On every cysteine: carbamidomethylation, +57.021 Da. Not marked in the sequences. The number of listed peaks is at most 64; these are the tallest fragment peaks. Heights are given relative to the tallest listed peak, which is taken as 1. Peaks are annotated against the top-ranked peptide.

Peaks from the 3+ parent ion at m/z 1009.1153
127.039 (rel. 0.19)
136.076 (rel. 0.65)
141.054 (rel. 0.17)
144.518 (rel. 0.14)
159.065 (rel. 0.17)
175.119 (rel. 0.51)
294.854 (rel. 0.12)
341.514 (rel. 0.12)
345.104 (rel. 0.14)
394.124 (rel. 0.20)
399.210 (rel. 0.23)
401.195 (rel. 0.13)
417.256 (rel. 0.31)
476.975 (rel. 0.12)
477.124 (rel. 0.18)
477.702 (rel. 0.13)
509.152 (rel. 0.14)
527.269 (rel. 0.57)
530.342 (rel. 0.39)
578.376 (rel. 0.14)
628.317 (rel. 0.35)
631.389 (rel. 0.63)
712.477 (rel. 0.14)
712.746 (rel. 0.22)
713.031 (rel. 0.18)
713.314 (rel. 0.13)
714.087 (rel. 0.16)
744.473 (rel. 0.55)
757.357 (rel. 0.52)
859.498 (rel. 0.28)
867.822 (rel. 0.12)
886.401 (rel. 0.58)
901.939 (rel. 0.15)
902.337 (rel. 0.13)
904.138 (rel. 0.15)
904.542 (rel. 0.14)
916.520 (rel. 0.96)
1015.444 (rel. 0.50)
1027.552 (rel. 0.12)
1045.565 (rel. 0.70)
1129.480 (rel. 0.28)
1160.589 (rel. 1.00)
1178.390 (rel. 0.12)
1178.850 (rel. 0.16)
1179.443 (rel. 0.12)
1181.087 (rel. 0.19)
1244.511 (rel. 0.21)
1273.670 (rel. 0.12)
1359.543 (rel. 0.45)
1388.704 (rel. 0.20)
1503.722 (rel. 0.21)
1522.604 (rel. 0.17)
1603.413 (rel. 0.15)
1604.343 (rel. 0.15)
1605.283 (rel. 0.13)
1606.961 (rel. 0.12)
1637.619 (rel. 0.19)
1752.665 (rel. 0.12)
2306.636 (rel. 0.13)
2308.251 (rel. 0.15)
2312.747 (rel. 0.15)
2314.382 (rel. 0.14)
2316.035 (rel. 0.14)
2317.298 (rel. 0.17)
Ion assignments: 175.119 -> y1 +R; 417.256 -> y2 +K(+114.04); 530.342 -> y3 +L; 631.389 -> y4 +T; 744.473 -> y5 +L; 859.498 -> y6 +D; 916.520 -> y7 +G; 1045.565 -> y8 +E; 1160.589 -> y9 +D; 1273.670 -> y10 +L; 1388.704 -> y11 +D; 1503.722 -> y12 +D; 399.210 -> b4; 527.269 -> b5 +Q; 628.317 -> b6 +T; 757.357 -> b7 +E; 886.401 -> b8 +E; 1015.444 -> b9 +E; 1129.480 -> b10 +N; 1244.511 -> b11 +D; 1359.543 -> b12 +D; 1522.604 -> b13 +Y; 1637.619 -> b14 +D; 1752.665 -> b15 +D; 1027.552 -> y8-H2O; 867.822 -> b15-H2O²⁺; 345.104 -> internal NDD; 394.124 -> internal DDY; 509.152 -> internal DDYD; 136.076 -> immonium Y
Proposed peptide: RGNAQTEEENDDYDDLDEGDLTLK(+114.04)R (confidence 99%)
Mods: a diglycine remnant of ubiquitin on K24
Calculated mass: 3024.3181 Da
Precursor error: +2.0 ppm
Protein match: G-protein coupled receptor-carbon and camp sensor protein (A0A0F7SKH0)
Species: Phaffia rhodozyma
Precursor neutral mass: 3024.324 Da

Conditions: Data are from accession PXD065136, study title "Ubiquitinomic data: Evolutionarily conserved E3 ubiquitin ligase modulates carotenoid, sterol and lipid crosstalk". The sample under study is from Phaffia rhodozyma. Experimental condition: strain: CBS 6938; material: cells; time: 12 h culture; extract: K-ε-GG ubiquitin remnant peptide enrichment. enzyme=trypsin. The fragmentation method was HCD, and the measurements were made on Q Exactive HF-X.